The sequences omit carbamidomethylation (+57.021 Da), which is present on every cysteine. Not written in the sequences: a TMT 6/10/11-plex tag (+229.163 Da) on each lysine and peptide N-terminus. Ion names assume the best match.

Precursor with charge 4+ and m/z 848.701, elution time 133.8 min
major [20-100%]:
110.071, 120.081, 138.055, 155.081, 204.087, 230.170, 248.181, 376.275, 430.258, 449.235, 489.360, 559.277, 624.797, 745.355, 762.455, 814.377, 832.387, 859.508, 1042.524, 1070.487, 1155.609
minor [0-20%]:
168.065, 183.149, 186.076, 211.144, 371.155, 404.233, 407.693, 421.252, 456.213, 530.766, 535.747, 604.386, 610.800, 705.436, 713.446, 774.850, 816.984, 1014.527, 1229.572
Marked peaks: 376.28 (y(1)+); 489.36 (y(2)+); 604.39 (y(3)+); 705.44 (y(4)+); 762.46 (y(5)+); 859.51 (y(6)+); 430.26 (y(6)++); 404.23 (b(2)+); 745.36 (b(5)+); 832.39 (b(6)+); 1042.52 (b(8)+); 1155.61 (b(9)+); 421.25 (y(6)-H2O++); 814.38 (b(6)-H2O+); 1014.53 (a(8)+); 155.08 (int. PG); 183.15 (int. PI-CO); 211.14 (int. PI); 371.16 (int. PGTD); 110.07 (immonium H); 230.17 (whole tag)
Best match: SSPEDSPIIPETQVLHEETTIPGTDLK
ID confidence: fairly high
Matched intensity: 61%; Backbone bonds with an ion: 11 of 26; Protein's organism: Mus musculus; Residues whose order the peaks leave open: S1-S2, P3-D5, P7-I8, P10-I21

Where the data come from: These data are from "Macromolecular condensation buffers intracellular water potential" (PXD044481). Species sampled: Mus musculus. The sample: material: primary lung fibroblasts; tmt channels: control, hypoosmotic, hyperosmotic, low temperature, high temperature (duplicates) mixed in one run. Proteins were proteolysed with trypsin. Tandem mass spectra were obtained on Q Exactive by means of HCD fragmentation.